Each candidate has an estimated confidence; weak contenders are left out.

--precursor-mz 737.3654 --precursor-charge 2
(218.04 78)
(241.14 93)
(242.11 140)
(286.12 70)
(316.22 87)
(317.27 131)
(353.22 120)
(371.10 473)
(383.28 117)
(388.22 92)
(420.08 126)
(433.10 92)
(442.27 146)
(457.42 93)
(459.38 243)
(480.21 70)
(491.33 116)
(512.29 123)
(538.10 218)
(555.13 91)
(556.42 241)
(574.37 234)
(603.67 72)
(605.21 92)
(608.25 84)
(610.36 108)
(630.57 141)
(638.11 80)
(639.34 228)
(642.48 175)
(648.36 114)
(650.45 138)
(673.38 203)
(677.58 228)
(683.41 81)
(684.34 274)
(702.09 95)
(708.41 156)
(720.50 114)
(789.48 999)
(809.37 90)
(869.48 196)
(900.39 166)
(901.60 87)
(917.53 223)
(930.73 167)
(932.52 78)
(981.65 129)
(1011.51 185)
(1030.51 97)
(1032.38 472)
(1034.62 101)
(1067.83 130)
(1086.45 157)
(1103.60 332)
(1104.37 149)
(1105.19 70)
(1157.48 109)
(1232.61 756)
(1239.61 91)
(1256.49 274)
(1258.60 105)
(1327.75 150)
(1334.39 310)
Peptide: IQEADQSQDAAVAK, 0.99
Mods: none; Molecular formula: C60H100N18O25; Monoisotopic mass: 1472.7107 Da; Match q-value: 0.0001; Measured neutral mass: 1472.716 Da; Order taken from the database: I1-Q2, S7-Q8
Peak annotations: 218.04 y2, 317.27 y3, 388.22 y4, 459.38 y5, 574.37 y6, 789.48 y8, 917.53 y9, 1032.38 y10, 1103.60 y11, 1232.61 y12, 242.11 b2, 371.10 b3, 442.27 b4, 900.39 b8, 1086.45 b10, 1157.48 b11, 1256.49 b12, 1327.75 b13, 353.22 b3-H2O, 1239.61 b12-NH3

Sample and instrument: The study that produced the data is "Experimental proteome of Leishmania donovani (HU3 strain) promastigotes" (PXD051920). Sample from Leishmania donovani. Recorded for this sample: strain: HU3; material: promastigote cells; time: mid-logarithmic growth phase; medium: RPMI with 10% fetal bovine serum and hemin. Proteolysis: trypsin. Data acquired on LTQ Orbitrap Velos. Fragment m/z values are accurate only to about 0.5.